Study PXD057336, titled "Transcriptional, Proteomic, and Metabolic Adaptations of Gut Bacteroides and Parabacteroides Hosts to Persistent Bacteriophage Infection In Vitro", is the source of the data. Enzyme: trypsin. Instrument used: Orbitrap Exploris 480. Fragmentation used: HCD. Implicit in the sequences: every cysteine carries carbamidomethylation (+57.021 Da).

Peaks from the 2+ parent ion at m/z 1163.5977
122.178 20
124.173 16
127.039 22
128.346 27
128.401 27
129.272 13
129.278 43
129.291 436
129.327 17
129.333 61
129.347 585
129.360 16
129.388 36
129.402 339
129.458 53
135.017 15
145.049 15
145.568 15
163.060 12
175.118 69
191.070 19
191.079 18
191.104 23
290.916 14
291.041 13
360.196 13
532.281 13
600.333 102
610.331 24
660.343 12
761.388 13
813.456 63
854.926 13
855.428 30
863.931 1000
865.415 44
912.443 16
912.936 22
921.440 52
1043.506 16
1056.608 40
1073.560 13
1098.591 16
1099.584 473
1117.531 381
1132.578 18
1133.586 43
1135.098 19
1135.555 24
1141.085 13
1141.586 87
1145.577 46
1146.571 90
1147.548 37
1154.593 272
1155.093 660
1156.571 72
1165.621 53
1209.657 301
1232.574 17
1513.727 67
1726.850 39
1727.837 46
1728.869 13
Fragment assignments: 175.118 y1 +R; 360.196 y3 +GQ; 532.281 y5 +TA; 660.343 y6 +Q; 761.388 y7 +T; 1117.531 y10 +NQN; 1513.727 y14; 1726.850 y16 +GR; 863.931 y16²⁺; 921.440 y17²⁺ +N(+0.98); 600.333 b6; 813.456 b8 +GR; 1209.657 b12; 854.926 y16-H2O²⁺; 912.443 y17-H2O²⁺; 912.936 y17-NH3²⁺; 1154.593 precursor-H2O²⁺; 1155.093 precursor-H2O²⁺ isotope
Leading candidate: KLTAAN(+0.98)GRPIADNQNTQTAGQR
Assignment confidence: 0.90
PTMs: deamidation on N6 | Elemental formula: C94H160N34O35 | Calculated monoisotopic mass: 2325.1785 Da | Matched intensity: 50% | Bonds covered: 9 of 21 | Neutral mass: 2325.181 Da | Order not shown by the fragments: K1-A5, G7-R8, P9-D12, N13-N15, T18-A19, G20-Q21